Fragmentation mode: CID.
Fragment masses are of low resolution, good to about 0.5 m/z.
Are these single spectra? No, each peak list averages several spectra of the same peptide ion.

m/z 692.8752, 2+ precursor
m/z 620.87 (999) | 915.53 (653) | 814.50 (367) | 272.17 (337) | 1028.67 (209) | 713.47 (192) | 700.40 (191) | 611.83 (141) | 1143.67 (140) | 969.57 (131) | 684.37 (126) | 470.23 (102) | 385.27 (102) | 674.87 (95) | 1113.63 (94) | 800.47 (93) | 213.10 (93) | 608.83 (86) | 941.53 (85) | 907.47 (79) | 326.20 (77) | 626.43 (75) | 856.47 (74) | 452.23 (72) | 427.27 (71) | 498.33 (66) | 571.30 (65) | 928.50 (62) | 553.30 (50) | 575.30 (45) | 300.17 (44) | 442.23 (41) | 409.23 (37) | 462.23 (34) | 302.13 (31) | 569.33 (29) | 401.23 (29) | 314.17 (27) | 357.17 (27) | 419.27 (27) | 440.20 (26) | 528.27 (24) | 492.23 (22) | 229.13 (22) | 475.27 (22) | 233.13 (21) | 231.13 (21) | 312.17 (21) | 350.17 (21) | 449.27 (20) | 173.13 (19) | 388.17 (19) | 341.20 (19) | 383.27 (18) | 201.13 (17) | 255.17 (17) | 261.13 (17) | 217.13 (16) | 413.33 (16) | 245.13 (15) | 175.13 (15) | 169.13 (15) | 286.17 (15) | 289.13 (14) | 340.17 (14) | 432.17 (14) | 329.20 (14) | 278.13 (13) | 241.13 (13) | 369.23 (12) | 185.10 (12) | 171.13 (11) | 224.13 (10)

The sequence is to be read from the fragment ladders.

For the precursor at m/z 692.8752 in charge state 2+, the neutral mass is 1383.736 Da.

For the y series, read from the C-terminus and start from water plus a proton (19.018):
y1 175.13: +156.11 = R
y2 272.17: +97.04 = P
y3 385.27: +113.10 = L/I
y4 498.33: +113.06 = L/I
y5 626.43: +128.10 = K/Q
y6 713.47: +87.04 = S
y7 814.50: +101.03 = T
y8 915.53: +101.03 = T
y9 1028.67: +113.14 = L/I
y10 1143.67: +115.00 = D
Going from the last y ion to the whole peptide (MH+): 241.07 = perhaps K/Q + L/I (order unknown)

b series read N-terminus first; origin at a proton (1.007):
b? 357.17: +356.16 = a stretch that the mass alone does not identify
b? 470.23: +113.06 = L/I
b? 571.30: +101.07 = T
b? 1113.63: +542.33 = a stretch that the mass alone does not identify
From: last b ion; to: whole peptide (MH+ - H2O); difference: 253.10 = perhaps P + R (order unknown)

So far the sequence reads [241.07 Da]DLTTS(K/Q)LLPR, with masses in place of the unread parts. Any L could be I.

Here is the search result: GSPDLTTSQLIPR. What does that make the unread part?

- GSP: calculated 241.106, observed 241.07
Peptide mass: 1383.736 Da (calculated).

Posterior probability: 0.99
Fragment assignments: y(1) at 175.13, y(2) at 272.17, b(4) at 357.17, y(3) at 385.27, a(5) at 442.23, b(5)-H2O at 452.23, b(5) at 470.23, y(4) at 498.33, b(6)-H2O at 553.30, b(6) at 571.30, y(11)-H2O++ at 611.83, y(11)++ at 620.87, y(5) at 626.43, y(6) at 713.47, y(7) at 814.50, y(8) at 915.53, y(9) at 1028.67, b(11) at 1113.63, y(10) at 1143.67